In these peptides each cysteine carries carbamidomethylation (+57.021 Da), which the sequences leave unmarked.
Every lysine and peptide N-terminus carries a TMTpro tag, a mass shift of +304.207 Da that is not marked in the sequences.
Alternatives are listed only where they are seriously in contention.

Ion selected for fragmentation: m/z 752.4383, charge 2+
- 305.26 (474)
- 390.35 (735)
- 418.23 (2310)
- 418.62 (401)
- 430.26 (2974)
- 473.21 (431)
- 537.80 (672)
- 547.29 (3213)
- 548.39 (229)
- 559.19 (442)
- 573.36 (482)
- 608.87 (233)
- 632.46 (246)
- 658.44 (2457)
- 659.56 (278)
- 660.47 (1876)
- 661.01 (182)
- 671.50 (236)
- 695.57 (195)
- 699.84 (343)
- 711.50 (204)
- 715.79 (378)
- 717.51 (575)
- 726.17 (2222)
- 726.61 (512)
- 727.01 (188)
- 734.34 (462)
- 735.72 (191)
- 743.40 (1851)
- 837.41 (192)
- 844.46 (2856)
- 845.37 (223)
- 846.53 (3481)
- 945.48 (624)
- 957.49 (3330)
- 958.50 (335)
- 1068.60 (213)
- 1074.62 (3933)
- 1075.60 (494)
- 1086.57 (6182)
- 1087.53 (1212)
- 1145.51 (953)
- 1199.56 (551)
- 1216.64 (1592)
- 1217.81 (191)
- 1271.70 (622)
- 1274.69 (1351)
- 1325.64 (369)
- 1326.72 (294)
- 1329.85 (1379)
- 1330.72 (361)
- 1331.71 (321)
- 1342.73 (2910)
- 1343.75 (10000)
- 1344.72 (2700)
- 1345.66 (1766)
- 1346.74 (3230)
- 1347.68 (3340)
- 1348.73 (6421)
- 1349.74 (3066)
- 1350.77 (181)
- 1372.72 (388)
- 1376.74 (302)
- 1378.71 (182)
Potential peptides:
1. IELGEVEAAIR	0.99
Modified residues: only the fixed ones
Molecular formula: C60[13C]7H115N15[15N]2O21
Calculated monoisotopic mass: 1502.8629 Da
Share of listed intensity explained: 49%
Bonds covered: 10 of 10
Precursor neutral mass: 1502.862 Da
Order not shown by the fragments: none
Peak annotations: {"a1": 390.35, "b1": 418.23, "y4": 430.26, "b2": 547.29, "b2 isotope": 548.39, "y5": 559.19, "a3": 632.46, "y6": 658.44, "y6 isotope": 659.56, "b3": 660.47, "b4": 717.51, "prec-H2O++": 743.40, "y8": 844.46, "y8 isotope": 845.37, "b5": 846.53, "b6": 945.48, "y9": 957.49, "y9 isotope": 958.50, "y10-H2O": 1068.60, "b7": 1074.62, "b7 isotope": 1075.60, "y10": 1086.57, "y10 isotope": 1087.53, "b8": 1145.51, "b9": 1216.64, "b9 isotope": 1217.81, "b10": 1329.85, "b10 isotope": 1330.72}

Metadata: The sample was sourced from Streptomyces formicae. Recorded for this sample: material: whole-cell biomass; medium: SFM agar; time: 5 days growth. The digestion used trypsin. Recorded with CID fragmentation (instrument: Orbitrap Eclipse). Fragments were measured at unit resolution, so match them within 0.5 m/z.